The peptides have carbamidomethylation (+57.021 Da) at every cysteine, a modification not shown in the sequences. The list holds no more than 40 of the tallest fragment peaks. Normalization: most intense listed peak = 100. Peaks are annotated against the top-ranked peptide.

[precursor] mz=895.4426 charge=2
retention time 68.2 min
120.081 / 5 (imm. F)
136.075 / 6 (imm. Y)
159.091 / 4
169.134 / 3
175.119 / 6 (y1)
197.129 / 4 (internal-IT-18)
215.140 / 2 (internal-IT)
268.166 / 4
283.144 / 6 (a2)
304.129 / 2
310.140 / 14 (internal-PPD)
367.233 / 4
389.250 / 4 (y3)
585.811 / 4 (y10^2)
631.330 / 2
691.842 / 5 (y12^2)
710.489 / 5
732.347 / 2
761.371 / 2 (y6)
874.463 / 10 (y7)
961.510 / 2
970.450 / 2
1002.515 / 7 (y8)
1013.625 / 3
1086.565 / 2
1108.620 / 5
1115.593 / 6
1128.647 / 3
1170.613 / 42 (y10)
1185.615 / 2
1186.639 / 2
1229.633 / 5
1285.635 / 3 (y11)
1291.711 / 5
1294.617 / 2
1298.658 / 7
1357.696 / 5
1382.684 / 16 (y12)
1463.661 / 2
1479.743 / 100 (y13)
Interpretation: FYPPDPAQLQEDITR (high)
Elemental formula: C81H120N20O26; Error: +1.3 ppm; Share of listed intensity explained: 74%; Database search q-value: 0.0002; Protein's organism: Apis mellifera; Precursor neutral mass: 1788.871 Da

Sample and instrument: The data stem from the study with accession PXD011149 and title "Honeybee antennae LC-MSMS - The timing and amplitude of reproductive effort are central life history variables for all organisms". The sample originates from Apis mellifera. Proteins were digested with trypsin. Recorded on Q Exactive.